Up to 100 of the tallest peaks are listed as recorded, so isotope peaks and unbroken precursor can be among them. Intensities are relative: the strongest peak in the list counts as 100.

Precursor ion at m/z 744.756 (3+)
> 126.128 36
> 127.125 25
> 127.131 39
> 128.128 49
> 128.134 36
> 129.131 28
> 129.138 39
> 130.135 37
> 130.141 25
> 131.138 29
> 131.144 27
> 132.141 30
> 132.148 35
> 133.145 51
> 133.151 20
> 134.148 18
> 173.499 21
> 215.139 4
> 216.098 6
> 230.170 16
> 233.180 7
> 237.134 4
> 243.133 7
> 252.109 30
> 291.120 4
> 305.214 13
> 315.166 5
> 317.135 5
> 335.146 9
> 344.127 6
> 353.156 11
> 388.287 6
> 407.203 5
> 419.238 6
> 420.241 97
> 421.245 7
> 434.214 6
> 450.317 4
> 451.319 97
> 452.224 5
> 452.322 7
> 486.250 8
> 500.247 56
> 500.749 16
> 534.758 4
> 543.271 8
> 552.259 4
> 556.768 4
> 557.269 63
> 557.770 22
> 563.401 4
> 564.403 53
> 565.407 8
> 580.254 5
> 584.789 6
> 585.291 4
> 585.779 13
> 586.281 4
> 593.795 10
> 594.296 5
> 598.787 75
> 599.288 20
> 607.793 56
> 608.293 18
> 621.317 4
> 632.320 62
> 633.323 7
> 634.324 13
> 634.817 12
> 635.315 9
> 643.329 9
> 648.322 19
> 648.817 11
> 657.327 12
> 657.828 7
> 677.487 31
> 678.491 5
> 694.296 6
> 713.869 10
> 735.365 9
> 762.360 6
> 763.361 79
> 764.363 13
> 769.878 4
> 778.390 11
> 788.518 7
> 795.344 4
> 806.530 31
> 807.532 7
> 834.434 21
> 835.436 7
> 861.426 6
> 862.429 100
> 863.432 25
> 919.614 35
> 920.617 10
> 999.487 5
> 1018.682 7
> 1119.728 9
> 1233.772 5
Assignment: [TMTpro]-DPDMVHNTVLELIK[TMTpro]
Posterior probability: 99%
PTMs: a TMTpro tag on the N-terminus and a TMTpro tag on K14
Elemental formula: C87[13C]14H168N20[15N]4O29S
Matched intensity: 89%
From protein: 2,4-dienoyl-CoA reductase [(3E)-enoyl-CoA-producing], mitochondrial (Decr1, Q64591)
Position in protein: 120-133
Taxon: Rattus norvegicus
Order not shown by the fragments: P2-D3
Ions assigned:
862.429,b5
451.319,y1
420.241,b1
763.361,b4
598.787,b8-H2O++
557.269,b7++
632.320,b3
500.247,b6++
607.793,b8++
564.403,y2
133.145,tag reporter
128.128,tag reporter
127.131,tag reporter
129.138,tag reporter
130.135,tag reporter
126.128,tag reporter
128.134,tag reporter
132.148,tag reporter
919.614,y5
677.487,y3
806.530,y4
132.141,tag reporter
252.109,internal HN
131.138,tag reporter
129.131,tag reporter
131.144,tag reporter
863.432,b5 M+1
130.141,tag reporter
127.125,tag reporter
557.770,b7++ M+1
834.434,a5
599.288,b8-H2O++ M+1
133.151,tag reporter
648.322,b9-H2O++
134.148,tag reporter
608.293,b8++ M+1
500.749,b6++ M+1
305.214,cleaved tag
764.363,b4 M+1
657.327,b9++
648.817,b9-H2O++ M+1
353.156,internal HNT
778.390,b11++
713.869,b10++
920.617,y5 M+1
1119.728,y7
735.365,a4
335.146,internal HNT-H2O
565.407,y2 M+1
633.323,b3 M+1
835.436,a5 M+1
1018.682,y6
421.245,b1 M+1
452.322,y1 M+1
243.133,internal LE
657.828,b9++ M+1
788.518,y4-H2O
807.532,y4 M+1
344.127,internal PDM
216.098,internal NT
694.296,internal PDMVHN
580.254,internal PDMVH
1233.772,y8
999.487,b6
315.166,internal NTV
678.491,y3 M+1
452.224,internal VHNT
215.139,internal LE-CO
237.134,internal VH
769.878,b11-NH3++

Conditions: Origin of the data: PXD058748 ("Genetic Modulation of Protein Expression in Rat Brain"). Taxon: Rattus norvegicus. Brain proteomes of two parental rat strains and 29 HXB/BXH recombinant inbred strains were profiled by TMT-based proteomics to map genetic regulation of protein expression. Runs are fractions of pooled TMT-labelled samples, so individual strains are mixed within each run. Sample details: material: whole brain. Protease for the digest: trypsin. Mass spectrometer Orbitrap Fusion, fragmentation HCD.